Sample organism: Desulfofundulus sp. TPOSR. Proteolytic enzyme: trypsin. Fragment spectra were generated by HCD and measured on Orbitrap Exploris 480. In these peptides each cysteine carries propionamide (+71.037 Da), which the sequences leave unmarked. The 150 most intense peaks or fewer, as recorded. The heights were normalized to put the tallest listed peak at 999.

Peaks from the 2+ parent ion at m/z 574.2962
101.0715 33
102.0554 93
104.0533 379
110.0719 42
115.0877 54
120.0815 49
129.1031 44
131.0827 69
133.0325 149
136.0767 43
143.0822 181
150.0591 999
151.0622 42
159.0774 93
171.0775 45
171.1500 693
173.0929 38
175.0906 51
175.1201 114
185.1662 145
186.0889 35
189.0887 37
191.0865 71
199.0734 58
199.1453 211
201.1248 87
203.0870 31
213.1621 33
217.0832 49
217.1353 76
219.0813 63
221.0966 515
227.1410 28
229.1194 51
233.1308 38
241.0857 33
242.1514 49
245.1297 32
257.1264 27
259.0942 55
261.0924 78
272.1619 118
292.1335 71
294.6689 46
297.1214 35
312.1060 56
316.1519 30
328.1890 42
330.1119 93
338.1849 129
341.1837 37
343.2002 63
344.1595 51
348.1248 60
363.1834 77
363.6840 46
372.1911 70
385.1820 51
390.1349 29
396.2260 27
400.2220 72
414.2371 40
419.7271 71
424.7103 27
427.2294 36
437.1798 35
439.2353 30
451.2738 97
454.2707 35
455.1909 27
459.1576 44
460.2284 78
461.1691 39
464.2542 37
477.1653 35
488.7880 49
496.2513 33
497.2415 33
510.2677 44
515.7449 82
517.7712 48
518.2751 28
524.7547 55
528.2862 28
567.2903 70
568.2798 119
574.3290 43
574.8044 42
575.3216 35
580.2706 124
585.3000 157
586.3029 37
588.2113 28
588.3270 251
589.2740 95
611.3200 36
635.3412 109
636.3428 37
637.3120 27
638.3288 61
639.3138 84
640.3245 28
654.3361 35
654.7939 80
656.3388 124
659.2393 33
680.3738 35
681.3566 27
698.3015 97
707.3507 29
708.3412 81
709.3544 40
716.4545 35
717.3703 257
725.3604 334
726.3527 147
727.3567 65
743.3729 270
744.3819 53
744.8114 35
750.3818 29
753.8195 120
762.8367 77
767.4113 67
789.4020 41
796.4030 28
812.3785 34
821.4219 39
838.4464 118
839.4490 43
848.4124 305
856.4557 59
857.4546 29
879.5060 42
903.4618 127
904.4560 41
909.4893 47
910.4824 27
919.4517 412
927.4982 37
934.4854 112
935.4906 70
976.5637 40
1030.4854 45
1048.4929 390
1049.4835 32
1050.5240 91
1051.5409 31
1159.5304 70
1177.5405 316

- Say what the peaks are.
  150.0591: y1
221.0966: y2
292.1335: y3
159.0774: b2
272.1619: b3
400.2220: b4
585.3000: b6
656.3388: b7
743.3729: b8
856.4557: b9
927.4982: b10
203.0870: y2-H2O
496.2513: b5-H2O
497.2415: b5-NH3
567.2903: b6-H2O
568.2798: b6-NH3
638.3288: b7-H2O
639.3138: b7-NH3
725.3604: b8-H2O
726.3527: b8-NH3
838.4464: b9-H2O
909.4893: b10-H2O
131.0827: a2
257.1264: int. NAA
343.2002: int. AASI
344.1595: int. NAAS
385.1820: int. QNAA
427.2294: int. ALQN
101.0715: imm(Q)
104.0533: imm(M)
151.0622: y1 isotope
586.3029: b6 isotope
727.3567: b8-NH3 isotope
744.3819: b8 isotope
839.4490: b9-H2O isotope
857.4546: b9 isotope

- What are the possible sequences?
  SALQNAASIAAM (99%)

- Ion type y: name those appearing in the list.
  y1, y2 and y3.